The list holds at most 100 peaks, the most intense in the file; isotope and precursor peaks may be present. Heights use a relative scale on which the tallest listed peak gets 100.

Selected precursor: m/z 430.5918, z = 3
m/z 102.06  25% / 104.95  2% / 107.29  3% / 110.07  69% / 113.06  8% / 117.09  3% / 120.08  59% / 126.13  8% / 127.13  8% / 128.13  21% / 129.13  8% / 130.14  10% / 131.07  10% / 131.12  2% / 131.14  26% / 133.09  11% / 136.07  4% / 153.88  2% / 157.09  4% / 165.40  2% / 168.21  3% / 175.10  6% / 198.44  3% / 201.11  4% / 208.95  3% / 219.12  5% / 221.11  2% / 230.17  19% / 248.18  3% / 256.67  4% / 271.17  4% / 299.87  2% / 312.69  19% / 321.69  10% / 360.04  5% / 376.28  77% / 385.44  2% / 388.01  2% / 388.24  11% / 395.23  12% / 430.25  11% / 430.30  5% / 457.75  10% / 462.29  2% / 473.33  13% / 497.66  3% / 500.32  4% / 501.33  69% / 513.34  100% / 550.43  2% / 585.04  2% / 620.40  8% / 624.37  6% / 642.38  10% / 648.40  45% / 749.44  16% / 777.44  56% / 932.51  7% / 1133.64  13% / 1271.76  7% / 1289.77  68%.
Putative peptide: [TMT6plex]-TGLFEHK[TMT6plex], probability 0.99
Theoretical neutral mass: 1288.7545 Da
Precursor error: -0.7 ppm
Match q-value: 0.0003
Observed mass: 1288.754 Da
Order not shown by the fragments: T1-G2
Identified fragments: 513.34 y2, 376.28 y1, 110.07 imm H, 501.33 b3, 1289.77 prec, 120.08 imm F, 777.44 b5, 648.40 b4, 131.14 tag reporter, 102.06 imm E, 128.13 tag reporter, 230.17 cleaved tag, 312.69 y3-H2O++, 749.44 a5, 473.33 a3, 395.23 y4++, 388.24 b2, 457.75 b6++, 130.14 tag reporter, 642.38 y3, 321.69 y3++, 127.13 tag reporter, 620.40 a4, 129.13 tag reporter, 126.13 tag reporter, 624.37 y3-H2O

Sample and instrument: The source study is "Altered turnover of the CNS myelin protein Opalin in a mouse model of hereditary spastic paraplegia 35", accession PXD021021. This one is from Mus musculus. The study asks how loss of fatty acid 2-hydroxylase (FA2H), the cause of spastic paraplegia 35, changes the protein make-up of central nervous system myelin. Brain myelin from wild-type and FA2H knockout mice aged 6, 13 and 17 months was compared by TMT-labelled quantitative proteomics. The sample: material: brain myelin; mixed conditions: wild type and FA2H knockout at 6, 13 and 17 months. Proteins were digested with trypsin. Measurements were performed with LTQ Orbitrap Velos as the instrument. Multiply charged fragments may be listed at their singly charged m/z, since the data were charge-deconvoluted.